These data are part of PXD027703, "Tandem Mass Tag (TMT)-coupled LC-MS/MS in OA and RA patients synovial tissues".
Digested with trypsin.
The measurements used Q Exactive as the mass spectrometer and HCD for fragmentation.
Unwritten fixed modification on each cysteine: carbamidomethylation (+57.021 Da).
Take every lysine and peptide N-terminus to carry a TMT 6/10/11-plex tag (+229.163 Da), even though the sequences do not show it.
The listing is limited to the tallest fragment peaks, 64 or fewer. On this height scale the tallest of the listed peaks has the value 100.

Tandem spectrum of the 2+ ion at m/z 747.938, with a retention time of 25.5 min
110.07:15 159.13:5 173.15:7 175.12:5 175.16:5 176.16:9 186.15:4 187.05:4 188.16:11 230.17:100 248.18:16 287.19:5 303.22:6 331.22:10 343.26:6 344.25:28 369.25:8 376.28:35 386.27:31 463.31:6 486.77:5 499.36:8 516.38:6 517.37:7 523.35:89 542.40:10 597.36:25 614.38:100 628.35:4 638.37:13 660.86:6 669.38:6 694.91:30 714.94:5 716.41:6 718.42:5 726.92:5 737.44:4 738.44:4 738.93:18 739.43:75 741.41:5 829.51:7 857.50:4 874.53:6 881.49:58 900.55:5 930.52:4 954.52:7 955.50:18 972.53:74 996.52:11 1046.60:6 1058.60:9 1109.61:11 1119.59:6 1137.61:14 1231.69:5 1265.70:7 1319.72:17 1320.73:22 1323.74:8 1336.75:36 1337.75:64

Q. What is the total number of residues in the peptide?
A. 9 residues long.

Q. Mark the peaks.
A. y1 +K = 376.28; y2 +F = 523.35; y3 +D = 638.37; y4 +V = 737.44; y6 +GS = 881.49; y7 +D = 996.52; y8 +L = 1109.61; b1 +R = 386.27; b2 +L = 499.36; b3 +D = 614.38; b6 +GSV = 857.50; b7 +D = 972.53; b7++ = 486.77; b8 +F = 1119.59; b3-NH3 = 597.36; b5-NH3 = 741.41; b7-H2O = 954.52; b7-NH3 = 955.50; a6 = 829.51; prec-H2O++ = 738.93; prec-NH3++ = 739.43; intact tag = 230.17

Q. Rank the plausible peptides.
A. RLDGSVDFK
Confidence: secure